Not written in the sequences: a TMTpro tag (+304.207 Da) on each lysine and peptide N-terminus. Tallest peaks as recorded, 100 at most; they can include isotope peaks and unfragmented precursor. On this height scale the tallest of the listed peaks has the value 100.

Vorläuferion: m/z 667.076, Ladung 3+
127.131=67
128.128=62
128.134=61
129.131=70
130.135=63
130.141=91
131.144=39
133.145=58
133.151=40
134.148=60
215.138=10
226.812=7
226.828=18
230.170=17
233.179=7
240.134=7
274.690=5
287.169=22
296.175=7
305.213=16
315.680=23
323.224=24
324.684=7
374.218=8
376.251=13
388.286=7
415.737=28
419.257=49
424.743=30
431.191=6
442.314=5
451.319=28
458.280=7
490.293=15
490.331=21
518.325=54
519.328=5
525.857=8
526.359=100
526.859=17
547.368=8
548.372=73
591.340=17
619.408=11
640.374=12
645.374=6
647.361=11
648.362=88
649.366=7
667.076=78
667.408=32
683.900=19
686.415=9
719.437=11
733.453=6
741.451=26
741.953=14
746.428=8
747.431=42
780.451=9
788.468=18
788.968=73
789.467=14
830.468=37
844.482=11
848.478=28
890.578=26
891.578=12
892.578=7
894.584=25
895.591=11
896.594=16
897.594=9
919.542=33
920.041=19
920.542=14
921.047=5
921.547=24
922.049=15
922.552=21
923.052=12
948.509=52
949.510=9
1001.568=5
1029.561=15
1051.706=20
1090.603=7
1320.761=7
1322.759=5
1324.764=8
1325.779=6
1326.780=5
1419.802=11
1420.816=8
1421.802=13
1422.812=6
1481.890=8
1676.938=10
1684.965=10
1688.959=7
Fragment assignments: y1 at 451.32 | y2 2+ at 442.31 | y4 at 1051.71 | y4 2+ at 526.36 | y8 at 1481.89 | y8 2+ at 741.45 | b1 at 419.26 | b2 at 518.33 | b4 at 686.42 | b6 at 948.51 | a2 at 490.33 | prec 3+ at 667.08 | internal PAFD at 431.19 | whole tag at 305.21 | reporter ion at 127.13 | reporter ion at 128.13 | reporter ion at 128.13 | reporter ion at 129.13 | reporter ion at 130.14 | reporter ion at 130.14 | reporter ion at 131.14 | reporter ion at 133.15 | reporter ion at 133.15 | reporter ion at 134.15 | b2 13C at 519.33 | y4 2+ 13C at 526.86 | prec 3+ 13C at 667.41 | y8 2+ 13C at 741.95 | b6 13C at 949.51
Matches:
* NVPAFDPAKK 99%
Modifications: only the fixed ones
Formula: C74[13C]21H154N16[15N]6O23
Calculated monoisotopic mass: 1998.2084 Da
Bonds covered: 6 of 9
Measured neutral mass: 1998.206 Da
Order not fixed by the main ion series: P3-A4, F5-D6, P7-A8

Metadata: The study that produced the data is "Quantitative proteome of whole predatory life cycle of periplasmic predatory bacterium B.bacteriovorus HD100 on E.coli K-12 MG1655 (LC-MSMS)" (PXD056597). The analysed material came from Bdellovibrio bacteriovorus HD100. Proteolysis: trypsin. For these measurements the instrument was Orbitrap Fusion Lumos.